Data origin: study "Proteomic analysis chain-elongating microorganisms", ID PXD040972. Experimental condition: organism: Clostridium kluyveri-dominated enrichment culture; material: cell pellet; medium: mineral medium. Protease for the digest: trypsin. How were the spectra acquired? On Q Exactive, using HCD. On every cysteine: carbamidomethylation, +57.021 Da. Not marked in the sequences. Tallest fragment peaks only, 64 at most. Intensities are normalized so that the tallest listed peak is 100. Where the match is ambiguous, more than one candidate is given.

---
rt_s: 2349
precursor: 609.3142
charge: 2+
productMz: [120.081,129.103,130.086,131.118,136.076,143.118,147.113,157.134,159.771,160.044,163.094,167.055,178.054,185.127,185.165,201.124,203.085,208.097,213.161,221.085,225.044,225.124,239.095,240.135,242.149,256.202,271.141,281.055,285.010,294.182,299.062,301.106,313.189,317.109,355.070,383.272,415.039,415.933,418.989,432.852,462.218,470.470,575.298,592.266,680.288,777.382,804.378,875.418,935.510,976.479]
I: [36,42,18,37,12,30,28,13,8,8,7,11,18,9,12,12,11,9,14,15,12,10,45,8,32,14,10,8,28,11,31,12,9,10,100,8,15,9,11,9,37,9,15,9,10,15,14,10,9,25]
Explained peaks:
mz,ion
129.103,y1-H2O
130.086,y1-NH3
147.113,y1
225.124,b2-NH3
242.149,b2
271.141,int AQA
313.189,b3
462.218,y4
575.298,y5
777.382,y7
976.479,y9
Call: LQAQAMIN(+0.98)AEK
Confidence: 90%
Runners-up: n/a
Molecular formula: C51H88N14O18S; Calculated monoisotopic mass: 1216.6122 Da; Precursor error: +1.4 ppm; Explained intensity: 27%; Cleavages seen: 6 of 10; Precursor neutral mass: 1216.614 Da; Residues whose order the peaks leave open: L1-Q2, A5-M6, N8-E10